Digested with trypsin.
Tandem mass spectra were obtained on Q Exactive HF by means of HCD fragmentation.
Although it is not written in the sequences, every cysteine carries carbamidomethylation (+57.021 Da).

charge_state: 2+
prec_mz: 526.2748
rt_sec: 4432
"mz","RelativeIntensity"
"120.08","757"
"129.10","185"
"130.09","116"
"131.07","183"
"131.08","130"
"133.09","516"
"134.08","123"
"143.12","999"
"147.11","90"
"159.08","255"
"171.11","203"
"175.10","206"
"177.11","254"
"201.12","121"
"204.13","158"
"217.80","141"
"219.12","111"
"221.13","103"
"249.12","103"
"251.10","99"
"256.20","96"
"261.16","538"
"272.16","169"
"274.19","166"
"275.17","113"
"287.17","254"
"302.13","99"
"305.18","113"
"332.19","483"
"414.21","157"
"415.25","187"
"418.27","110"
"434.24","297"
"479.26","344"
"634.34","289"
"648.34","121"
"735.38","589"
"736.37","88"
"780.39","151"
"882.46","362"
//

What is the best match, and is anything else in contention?
TGISDVFAKN (99%)

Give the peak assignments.
120.08: imm F
131.08: a2
159.08: b2
261.16: y2
272.16: b3
302.13: int(SDV)
332.19: y3
479.26: y4
780.39: y7